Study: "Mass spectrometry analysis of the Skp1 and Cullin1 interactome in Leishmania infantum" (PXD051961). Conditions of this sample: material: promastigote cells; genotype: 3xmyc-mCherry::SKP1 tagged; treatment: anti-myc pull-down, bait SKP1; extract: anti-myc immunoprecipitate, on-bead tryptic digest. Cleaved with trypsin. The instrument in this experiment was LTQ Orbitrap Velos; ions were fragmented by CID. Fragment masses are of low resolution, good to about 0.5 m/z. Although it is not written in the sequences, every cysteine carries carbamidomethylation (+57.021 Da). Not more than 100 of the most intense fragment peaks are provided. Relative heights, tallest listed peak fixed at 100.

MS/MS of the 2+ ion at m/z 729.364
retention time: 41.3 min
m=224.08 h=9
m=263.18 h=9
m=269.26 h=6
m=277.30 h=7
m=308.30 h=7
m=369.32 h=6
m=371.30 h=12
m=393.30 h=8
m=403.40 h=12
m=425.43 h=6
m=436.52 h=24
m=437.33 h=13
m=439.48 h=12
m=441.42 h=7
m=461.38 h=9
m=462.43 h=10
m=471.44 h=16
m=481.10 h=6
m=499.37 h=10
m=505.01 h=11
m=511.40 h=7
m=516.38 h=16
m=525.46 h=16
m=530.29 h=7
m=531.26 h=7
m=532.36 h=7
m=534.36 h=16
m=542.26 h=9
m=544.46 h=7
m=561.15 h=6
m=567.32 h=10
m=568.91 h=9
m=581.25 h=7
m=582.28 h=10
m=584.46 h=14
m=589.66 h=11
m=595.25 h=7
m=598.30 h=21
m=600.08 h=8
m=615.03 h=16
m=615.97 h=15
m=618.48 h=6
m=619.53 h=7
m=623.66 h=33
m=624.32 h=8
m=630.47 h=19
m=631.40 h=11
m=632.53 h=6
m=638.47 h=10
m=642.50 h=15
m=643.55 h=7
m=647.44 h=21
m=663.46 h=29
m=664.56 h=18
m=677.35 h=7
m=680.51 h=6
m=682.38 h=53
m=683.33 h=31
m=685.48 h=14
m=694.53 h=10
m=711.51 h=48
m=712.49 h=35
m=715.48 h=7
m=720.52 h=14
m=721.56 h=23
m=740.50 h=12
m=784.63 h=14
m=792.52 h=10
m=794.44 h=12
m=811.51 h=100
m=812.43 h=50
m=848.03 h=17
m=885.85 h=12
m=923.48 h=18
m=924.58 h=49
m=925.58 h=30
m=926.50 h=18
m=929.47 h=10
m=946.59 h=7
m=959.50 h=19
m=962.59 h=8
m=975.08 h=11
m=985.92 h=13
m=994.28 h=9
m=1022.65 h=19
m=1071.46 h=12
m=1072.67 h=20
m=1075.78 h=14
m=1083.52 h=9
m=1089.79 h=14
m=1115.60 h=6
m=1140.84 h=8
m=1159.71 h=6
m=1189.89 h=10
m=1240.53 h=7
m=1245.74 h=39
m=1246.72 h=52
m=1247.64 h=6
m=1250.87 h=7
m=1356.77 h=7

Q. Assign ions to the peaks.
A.
ion	m/z
y3	436.52
y4	567.32
y5	682.38
y6	811.51
y7	924.58
y8	1071.46
y10	1245.74
y10²⁺	623.66
b5	534.36
b6	647.44
b9	1022.65
y6-NH3	794.44
b4-H2O	369.32
b5-H2O	516.38
a6	619.53
prec-H2O²⁺	720.52
y5 M+1	683.33
y6 M+1	812.43
y7 M+1	925.58

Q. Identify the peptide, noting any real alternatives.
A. VLSSFIEDMFNR (prob. 90%)

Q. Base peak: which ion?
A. The ion y6 accounts for m/z 811.51: the last 6 residues (EDMFNR), charge 1+.